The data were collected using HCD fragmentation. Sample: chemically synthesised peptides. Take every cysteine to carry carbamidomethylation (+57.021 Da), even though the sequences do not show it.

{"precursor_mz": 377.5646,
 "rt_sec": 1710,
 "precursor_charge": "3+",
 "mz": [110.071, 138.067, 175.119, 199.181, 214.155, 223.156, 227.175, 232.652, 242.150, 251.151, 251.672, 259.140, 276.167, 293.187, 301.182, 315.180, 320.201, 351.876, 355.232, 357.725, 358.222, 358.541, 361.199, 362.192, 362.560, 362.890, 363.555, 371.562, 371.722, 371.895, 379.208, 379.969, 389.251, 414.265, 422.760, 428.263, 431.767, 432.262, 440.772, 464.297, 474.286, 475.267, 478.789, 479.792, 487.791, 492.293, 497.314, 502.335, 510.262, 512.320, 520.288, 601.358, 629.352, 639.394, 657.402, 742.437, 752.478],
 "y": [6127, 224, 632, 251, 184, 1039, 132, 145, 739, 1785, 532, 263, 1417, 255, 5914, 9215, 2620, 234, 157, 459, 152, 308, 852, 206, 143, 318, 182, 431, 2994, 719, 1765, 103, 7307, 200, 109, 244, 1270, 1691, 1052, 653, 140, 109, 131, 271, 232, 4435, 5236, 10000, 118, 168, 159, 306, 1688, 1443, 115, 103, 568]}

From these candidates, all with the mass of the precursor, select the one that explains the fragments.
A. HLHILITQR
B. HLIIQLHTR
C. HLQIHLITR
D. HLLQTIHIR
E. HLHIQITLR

Candidate C, HLQIHLITR. The matched b and y ions number 5 for A, 7 for B, 19 for C, 8 for D and 12 for E.

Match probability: 0.99
Ion assignments: y1 at 175.119 | y2 at 276.167 | y3 at 389.251 | y4 at 502.335 | y4^2 at 251.672 | y5 at 639.394 | y5^2 at 320.201 | y6 at 752.478 | y7^2 at 440.772 | y8^2 at 497.314 | b2 at 251.151 | b3 at 379.208 | b4 at 492.293 | b5 at 629.352 | b5^2 at 315.180 | b6 at 742.437 | b6^2 at 371.722 | b7^2 at 428.263 | b8^2 at 478.789 | y2-NH3 at 259.140 | y7-H2O^2 at 431.767 | y7-NH3^2 at 432.262 | b3-H2O at 361.199 | b4-H2O at 474.286 | b4-NH3 at 475.267 | a2 at 223.156 | a4 at 464.297 | a5 at 601.358 | precursor-H2O^3 at 371.562 | internal-LI-CO at 199.181 | internal-LQ-CO at 214.155 | internal-LI at 227.175 | internal-LQ at 242.150 | internal-LQI at 355.232 | immonium H at 110.071